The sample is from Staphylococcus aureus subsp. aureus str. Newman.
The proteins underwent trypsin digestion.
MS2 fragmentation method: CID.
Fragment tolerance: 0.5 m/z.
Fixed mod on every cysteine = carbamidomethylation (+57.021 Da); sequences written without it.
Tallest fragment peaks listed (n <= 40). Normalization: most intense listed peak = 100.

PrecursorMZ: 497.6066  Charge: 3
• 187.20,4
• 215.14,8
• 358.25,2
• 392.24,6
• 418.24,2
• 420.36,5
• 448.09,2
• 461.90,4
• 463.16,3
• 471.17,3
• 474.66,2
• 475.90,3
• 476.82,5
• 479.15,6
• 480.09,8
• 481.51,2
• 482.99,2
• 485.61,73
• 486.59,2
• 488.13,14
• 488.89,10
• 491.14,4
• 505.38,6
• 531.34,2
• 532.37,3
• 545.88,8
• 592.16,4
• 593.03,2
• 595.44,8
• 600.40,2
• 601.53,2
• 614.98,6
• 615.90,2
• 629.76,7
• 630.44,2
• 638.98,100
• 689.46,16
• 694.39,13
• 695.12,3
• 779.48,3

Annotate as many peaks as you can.
638.98 y12²⁺, 485.61 b9-NH3²⁺, 689.46 y13²⁺, 595.44 y11²⁺, 215.14 b2, 545.88 y10²⁺, 505.38 y5, 392.24 y4, 187.20 a2

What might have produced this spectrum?
LTSVDKENVLASSK
Chance of being right: 99%

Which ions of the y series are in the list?
y4, y5, y10, y11, y12 and y13.